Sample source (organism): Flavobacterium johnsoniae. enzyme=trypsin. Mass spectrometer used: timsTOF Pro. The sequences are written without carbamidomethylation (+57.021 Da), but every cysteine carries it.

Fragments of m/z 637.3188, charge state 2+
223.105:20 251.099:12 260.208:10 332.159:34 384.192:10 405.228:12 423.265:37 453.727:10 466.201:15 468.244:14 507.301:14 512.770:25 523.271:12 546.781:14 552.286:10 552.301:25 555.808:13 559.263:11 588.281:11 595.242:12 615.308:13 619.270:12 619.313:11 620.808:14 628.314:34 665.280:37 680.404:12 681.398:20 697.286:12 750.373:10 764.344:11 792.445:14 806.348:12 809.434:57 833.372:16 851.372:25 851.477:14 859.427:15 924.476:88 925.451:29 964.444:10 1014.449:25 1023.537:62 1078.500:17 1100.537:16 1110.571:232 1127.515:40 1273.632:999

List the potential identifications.
#1 YSVDEKEYIK (99%)

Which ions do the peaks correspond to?
1273.632 (precursor); 1110.571 (y9); 924.476 (y7); 1023.537 (y8); 809.434 (y6); 1127.515 (b9); 423.265 (y3); 332.159 (b3-H2O); 628.314 (precursor-H2O++); 851.372 (b7); 1014.449 (b8); 552.301 (y4); 223.105 (a2); 833.372 (b7-H2O); 546.781 (y9-H2O++); 405.228 (y6++); 251.099 (b2); 680.404 (y5); 453.727 (y7-H2O++)

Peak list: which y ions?
y3, y4, y5, y6, y7, y8 and y9.

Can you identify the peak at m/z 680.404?
You are looking at y5 at m/z 680.404, which corresponds to the last 5 residues (KEYIK), charge 1+.